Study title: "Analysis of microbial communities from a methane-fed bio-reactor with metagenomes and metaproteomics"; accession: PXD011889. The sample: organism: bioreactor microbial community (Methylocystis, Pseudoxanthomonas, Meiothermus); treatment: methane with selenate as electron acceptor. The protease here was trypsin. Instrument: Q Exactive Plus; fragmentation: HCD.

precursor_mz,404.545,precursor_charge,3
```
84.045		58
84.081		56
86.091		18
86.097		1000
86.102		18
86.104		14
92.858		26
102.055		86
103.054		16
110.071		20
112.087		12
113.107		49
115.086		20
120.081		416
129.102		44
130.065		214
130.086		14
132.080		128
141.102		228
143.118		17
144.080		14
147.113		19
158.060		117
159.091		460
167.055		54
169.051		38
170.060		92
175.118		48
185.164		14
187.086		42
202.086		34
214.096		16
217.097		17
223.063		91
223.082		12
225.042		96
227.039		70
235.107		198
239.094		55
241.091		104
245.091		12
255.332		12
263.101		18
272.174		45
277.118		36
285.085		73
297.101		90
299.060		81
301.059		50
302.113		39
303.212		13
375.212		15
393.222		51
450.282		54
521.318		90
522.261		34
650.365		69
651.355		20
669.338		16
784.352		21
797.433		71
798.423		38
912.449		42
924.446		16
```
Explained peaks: y1 +K = 147.11; y2 +R = 303.21; y3 +F = 450.28; y4 +A = 521.32; y5 +E = 650.37; y6 +F = 797.43; y7 +D = 912.45; y1-18 = 129.10; y1-17 = 130.09; a2 = 272.17; int. DF-28 = 235.11; int. DF = 263.10; int. FE = 277.12; int. WD = 302.11; int. AFR = 375.21; imm(E-18) = 84.05; imm(K-17) = 84.08; imm(L/I) = 86.10; imm(E) = 102.06; imm(R-17) = 112.09; imm(F) = 120.08; imm(W) = 159.09
Proposed peptide: IWDFEAFRK (98%)
Intensity explained: 57%
Backbone bonds with an ion: 7 of 8
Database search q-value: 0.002
Order taken from the database: I1-W2